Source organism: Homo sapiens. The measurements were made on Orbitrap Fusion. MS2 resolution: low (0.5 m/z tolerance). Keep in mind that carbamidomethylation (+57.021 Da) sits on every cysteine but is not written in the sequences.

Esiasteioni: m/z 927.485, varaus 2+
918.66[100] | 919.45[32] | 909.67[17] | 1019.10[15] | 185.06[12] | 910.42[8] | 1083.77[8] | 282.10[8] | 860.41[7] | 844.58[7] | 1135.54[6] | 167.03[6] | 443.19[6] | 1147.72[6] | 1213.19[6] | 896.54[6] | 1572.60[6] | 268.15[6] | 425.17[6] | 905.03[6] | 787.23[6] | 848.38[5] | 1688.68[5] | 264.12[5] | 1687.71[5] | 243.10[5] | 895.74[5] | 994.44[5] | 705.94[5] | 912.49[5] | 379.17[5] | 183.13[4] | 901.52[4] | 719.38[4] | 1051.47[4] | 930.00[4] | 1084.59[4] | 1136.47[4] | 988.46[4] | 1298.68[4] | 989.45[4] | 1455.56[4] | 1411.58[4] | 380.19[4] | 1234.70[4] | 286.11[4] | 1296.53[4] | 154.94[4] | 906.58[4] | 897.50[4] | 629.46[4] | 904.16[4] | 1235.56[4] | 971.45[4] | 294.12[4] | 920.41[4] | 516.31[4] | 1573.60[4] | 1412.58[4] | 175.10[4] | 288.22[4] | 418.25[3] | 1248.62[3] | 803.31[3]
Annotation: 185.06 [y1 +R[Label:13C(6)15N(4)]]; 282.10 [y2 +P]; 418.25 [y3 +K[Label:13C(6)15N(2)]]; 803.31 [y7]; 860.41 [y8 +G]; 988.46 [y9 +Q]; 1135.54 [y10 +F]; 1298.68 [y11 +Y]; 1687.71 [y14 +FEL]; 443.19 [b3 +R[Label:13C(6)15N(4)]FE]; 719.38 [b5 +LY]; 994.44 [b7 +FQ]; 1051.47 [b8 +G]; 1235.56 [b10 +PS]; 1572.60 [b13 +SNK[Label:13C(6)15N(2)]]; 167.03 [y1-H2O]; 264.12 [y2-H2O]; 971.45 [y9-NH3]; 425.17 [b3-H2O]; 848.38 [b6-H2O]; 286.11 [a2]; 918.66 [parent-H2O^2]; 1136.47 [y10+i]; 1573.60 [b13+i]; 1688.68 [y14+i]
Candidate peptides:
1. R[Label:13C(6)15N(4)]FELYFQGPSSNK[Label:13C(6)15N(2)]PR[Label:13C(6)15N(4)], 99%
Molecular formula: C65[13C]18H124N14[15N]10O23
Monoisotopic mass: 1852.9579 Da
Source protein: DNA replication licensing factor MCM7 (MCM7, P33993)
Residues: 133-147
Observed mass: 1852.955 Da
Order not fixed by the main ion series: F2-E3, P9-S10, S11-N12